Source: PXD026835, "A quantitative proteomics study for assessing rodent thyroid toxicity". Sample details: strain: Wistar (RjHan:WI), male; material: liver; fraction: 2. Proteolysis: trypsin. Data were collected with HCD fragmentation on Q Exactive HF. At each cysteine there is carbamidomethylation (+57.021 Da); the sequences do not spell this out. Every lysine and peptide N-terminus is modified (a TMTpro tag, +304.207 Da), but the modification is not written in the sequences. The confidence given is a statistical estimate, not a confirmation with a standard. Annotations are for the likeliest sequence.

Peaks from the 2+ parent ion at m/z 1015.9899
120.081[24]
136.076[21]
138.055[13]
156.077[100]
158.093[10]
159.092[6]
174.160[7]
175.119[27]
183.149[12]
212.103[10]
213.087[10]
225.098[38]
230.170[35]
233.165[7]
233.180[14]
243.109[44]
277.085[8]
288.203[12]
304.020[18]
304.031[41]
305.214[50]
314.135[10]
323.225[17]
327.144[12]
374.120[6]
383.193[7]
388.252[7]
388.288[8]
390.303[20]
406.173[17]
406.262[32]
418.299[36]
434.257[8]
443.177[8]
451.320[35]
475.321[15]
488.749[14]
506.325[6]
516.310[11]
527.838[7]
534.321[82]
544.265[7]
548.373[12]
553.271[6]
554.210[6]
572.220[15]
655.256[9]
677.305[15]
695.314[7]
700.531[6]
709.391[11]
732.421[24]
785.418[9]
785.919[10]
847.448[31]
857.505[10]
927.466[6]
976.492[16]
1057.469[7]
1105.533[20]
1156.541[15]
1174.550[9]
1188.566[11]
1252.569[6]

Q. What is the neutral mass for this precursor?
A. Multiplying (m/z − 1.00728) by 2 gives a neutral mass of 2029.965 Da.

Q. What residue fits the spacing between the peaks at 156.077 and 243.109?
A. A difference of 87.032 is observed; it matches serine (S), residue mass 87.032.

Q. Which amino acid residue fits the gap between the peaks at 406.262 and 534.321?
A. The distance between the peaks is 128.059, which fits the residue mass of glutamine (Q), 128.059.

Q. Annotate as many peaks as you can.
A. 156.077 is y1, 243.109 is y2, 406.173 is y3, 406.262 is b1, 534.321 is b2, 732.421 is b4, 847.448 is b5, 976.492 is b6, 1105.533 is b7, 1252.569 is b8, 225.098 is y2-H2O, 516.310 is b2-H2O, 1188.566 is b8-CH4SO, 506.325 is a2, 277.085 is int. EM(+15.99), 314.135 is int. PTD, 374.120 is int. DEE, 443.177 is int. PTDE, 572.220 is int. PTDEE, 120.081 is immonium F, 136.076 is immonium Y, 305.214 is tag ion

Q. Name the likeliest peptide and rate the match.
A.
- TQPTDEEM(+15.99)LFIYSH | 99%